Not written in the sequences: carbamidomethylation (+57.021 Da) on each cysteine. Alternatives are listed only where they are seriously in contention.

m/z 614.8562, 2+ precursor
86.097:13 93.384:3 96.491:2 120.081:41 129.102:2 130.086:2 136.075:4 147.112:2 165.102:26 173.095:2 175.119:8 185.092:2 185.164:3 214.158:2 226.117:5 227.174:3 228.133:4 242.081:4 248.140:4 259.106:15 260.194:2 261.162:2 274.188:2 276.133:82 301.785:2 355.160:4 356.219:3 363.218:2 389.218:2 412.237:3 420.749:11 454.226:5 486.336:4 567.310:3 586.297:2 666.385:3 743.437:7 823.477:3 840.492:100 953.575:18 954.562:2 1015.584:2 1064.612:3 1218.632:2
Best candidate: FQIPQEVLVR - near certain
PTMs: none
Formula: C57H93N15O15
Precursor error: +0.2 ppm
Share of listed intensity explained: 81%
Bond coverage: 6 of 9
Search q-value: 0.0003
Order not shown by the fragments: F1-Q2, Q5-E6, V7-L8
Peak identities: 840.492: y7; 276.133: b2; 120.081: immonium F; 953.575: y8; 259.106: b2-17; 86.097: immonium L/I; 420.749: y7(2+); 175.119: y1; 743.437: y6; 226.117: internal PQ; 454.226: internal PQEV; 486.336: y4; 355.160: internal PQE; 248.140: a2; 412.237: y7-17(2+); 567.310: internal PQEVL; 1064.612: y9-17; 666.385: internal PQEVLV; 389.218: b3; 363.218: y6-18(2+); 274.188: y2

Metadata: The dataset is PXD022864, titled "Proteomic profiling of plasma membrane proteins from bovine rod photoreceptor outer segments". Species in the dataset: Bos taurus and Mus musculus. The proteins had been digested by trypsin. MS/MS on Q Exactive HF, fragmentation by HCD.